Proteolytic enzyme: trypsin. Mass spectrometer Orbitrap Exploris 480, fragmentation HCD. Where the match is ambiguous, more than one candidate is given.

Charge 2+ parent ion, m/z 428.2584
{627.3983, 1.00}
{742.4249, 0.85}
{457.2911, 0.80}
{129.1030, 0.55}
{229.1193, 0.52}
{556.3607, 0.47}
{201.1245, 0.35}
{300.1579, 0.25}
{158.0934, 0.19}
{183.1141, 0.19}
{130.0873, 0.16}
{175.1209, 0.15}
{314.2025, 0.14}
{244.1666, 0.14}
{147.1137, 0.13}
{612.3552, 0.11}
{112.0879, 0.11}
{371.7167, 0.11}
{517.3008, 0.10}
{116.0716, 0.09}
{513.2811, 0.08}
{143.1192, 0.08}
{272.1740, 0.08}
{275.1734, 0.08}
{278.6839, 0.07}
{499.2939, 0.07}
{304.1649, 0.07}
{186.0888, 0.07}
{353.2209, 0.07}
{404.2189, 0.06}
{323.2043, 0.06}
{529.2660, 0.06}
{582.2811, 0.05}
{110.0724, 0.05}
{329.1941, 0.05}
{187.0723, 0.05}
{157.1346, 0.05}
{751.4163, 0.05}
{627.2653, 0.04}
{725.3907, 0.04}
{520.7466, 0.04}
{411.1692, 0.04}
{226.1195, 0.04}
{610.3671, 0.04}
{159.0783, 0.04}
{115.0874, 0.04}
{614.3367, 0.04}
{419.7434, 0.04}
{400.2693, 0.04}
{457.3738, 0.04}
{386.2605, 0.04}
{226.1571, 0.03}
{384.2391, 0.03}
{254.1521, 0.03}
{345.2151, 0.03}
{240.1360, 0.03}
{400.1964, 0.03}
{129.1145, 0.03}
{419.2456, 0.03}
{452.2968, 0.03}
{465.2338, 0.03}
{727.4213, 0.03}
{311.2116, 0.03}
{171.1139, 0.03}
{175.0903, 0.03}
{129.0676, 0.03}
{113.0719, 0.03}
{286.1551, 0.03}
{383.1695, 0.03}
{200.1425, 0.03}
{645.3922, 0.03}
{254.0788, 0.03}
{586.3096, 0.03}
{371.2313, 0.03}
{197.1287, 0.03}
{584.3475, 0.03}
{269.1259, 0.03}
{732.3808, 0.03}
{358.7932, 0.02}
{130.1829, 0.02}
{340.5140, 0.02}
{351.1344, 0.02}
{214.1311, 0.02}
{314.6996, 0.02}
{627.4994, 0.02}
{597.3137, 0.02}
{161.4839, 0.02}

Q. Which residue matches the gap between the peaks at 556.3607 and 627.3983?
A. It works out to 71.0376, which fits alanine (A) (residue mass 71.0371).

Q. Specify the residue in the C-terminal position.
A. K (lysine).

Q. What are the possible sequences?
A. LDAVGRPK - very strong

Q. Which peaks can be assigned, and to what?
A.
mz,ion
112.0879,imm. R-NH3
129.1030,y1-H2O
129.1145,imm. R
130.0873,y1-NH3
143.1192,int(AV-CO)
147.1137,y1
159.0783,int(DA-CO)
171.1139,int(AV)
187.0723,int(DA)
201.1245,a2
214.1311,int(GR)
226.1571,y2-H2O
229.1193,b2
244.1666,y2
278.6839,y5^2+
300.1579,b3
314.2025,y6^2+
371.7167,y7^2+
384.2391,int(AVGR)
400.2693,y3
419.7434,precursor-NH3^2+
457.2911,y4
556.3607,y5
610.3671,y6-NH3
612.3552,b6
627.3983,y6
742.4249,y7

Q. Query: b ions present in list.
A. b2, b3 and b6.

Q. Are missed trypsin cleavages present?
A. Zero missed sites.

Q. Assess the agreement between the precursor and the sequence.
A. With a calculated m/z of 428.2560, the error comes to +5.7 ppm.